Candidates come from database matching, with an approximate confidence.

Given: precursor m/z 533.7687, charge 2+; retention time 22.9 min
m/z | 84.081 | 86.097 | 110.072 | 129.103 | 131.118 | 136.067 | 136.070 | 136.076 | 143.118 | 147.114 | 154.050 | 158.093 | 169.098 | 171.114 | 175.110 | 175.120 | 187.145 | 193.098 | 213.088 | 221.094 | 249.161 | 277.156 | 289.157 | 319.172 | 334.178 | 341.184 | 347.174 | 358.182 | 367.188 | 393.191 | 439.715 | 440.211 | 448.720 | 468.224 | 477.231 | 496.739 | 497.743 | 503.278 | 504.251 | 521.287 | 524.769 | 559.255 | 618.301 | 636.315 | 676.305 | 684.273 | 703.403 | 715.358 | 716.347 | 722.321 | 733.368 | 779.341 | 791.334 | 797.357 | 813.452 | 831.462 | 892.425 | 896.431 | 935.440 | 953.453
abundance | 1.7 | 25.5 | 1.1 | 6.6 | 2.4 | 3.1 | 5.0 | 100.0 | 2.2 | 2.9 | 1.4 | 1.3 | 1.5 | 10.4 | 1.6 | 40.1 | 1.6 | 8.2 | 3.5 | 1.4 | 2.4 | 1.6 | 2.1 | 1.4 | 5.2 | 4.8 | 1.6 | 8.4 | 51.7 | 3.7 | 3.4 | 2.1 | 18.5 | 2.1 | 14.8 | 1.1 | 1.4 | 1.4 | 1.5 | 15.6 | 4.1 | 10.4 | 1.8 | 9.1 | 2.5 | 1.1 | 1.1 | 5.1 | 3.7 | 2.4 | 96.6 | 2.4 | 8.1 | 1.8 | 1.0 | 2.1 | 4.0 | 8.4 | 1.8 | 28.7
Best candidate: IGYPDKW(diox)R
Reliability: fairly high
PTMs: dioxidation on W7; Elemental formula: C49H71N13O14; Error: -1.4 ppm; Intensity explained: 89%; Bonds covered: 7 of 7; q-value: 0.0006; Order not fixed by the main ion series: none
Fragment annotation: 84.081: immonium K-17; 86.097: immonium L/I; 136.076: immonium Y; 143.118: a(2); 158.093: y(1)-17; 171.114: b(2); 175.120: y(1); 193.098: GY-28 internal; 213.088: PD internal; 221.094: GY internal; 334.178: b(3); 341.184: PDK internal; 347.174: KW(diox) internal; 358.182: y(5)-18^2; 367.188: y(5)^2; 393.191: y(2); 439.715: y(6)-18^2; 440.211: y(6)-17^2; 448.720: y(6)^2; 468.224: y(7)-18^2; 477.231: y(7)^2; 503.278: y(3)-18; 504.251: YPDK internal; 521.287: y(3); 524.769: parent-18^2; 559.255: PDKW(diox) internal; 618.301: y(4)-18; 636.315: y(4); 715.358: y(5)-18; 716.347: y(5)-17; 733.368: y(5); 892.425: b(7); 896.431: y(6); 935.440: y(7)-18; 953.453: y(7)

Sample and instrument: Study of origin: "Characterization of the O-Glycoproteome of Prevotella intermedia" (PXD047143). Sample organism: Prevotella intermedia ATCC 25611 = DSM 20706. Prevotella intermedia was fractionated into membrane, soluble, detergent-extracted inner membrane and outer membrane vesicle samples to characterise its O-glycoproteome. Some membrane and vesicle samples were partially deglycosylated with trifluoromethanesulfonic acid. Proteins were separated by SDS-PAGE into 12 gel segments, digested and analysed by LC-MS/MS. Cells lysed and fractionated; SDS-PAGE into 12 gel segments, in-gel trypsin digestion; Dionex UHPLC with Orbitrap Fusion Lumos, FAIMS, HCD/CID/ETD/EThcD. Sample details: strain: ATCC 25611. Proteins were subjected to digestion with trypsin. Analysis was carried out on Orbitrap Fusion Lumos.